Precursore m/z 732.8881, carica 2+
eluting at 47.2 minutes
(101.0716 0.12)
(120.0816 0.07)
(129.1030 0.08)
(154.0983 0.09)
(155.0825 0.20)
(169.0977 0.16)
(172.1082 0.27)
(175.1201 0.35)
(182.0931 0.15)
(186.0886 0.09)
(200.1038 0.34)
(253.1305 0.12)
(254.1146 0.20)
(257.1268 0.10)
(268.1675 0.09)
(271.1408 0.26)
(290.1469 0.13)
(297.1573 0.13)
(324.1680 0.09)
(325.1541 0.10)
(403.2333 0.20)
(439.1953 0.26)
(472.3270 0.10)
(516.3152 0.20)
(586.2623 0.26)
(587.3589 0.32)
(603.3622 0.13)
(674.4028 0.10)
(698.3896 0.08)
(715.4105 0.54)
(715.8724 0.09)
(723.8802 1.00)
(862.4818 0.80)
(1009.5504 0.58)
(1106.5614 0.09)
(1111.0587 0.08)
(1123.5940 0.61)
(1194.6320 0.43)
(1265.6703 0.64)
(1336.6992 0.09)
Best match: QAAANFFQALLDR, 99%
Modifications: none | Formula: C66H101N19O19 | Monoisotopic mass: 1463.7521 Da | Precursor error: +6.5 ppm | Bond coverage: 12 of 12 | Order taken from the database: none
Assignments: a1 (101.0716), imm. F (120.0816), a2 (172.1082), y1 (175.1201), b2-H2O (182.0931), internal AN (186.0886), b2 (200.1038), b3-H2O (253.1305), b3-NH3 (254.1146), internal AAN (257.1268), b3 (271.1408), y2 (290.1469), b4-H2O (324.1680), b4-NH3 (325.1541), y3 (403.2333), b5-NH3 (439.1953), y4 (516.3152), b6-NH3 (586.2623), y5 (587.3589), y6-NH3 (698.3896), y6 (715.4105), precursor-H2O(2+) (723.8802), y7 (862.4818), y8 (1009.5504), y9-NH3 (1106.5614), y9 (1123.5940), y10 (1194.6320), y11 (1265.6703), y12 (1336.6992)

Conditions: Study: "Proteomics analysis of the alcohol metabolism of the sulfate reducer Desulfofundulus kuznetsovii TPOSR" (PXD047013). Source organism: Desulfofundulus sp. TPOSR. Sample details: strain: TPOSR (DSM 110707); genome: GCF_011393055.1; material: cells; treatment: lactate (20 mM) as electron donor; time: mid-exponential phase. Digestion was done with trypsin. Acquisition details: instrument Orbitrap Exploris 480, fragmentation HCD.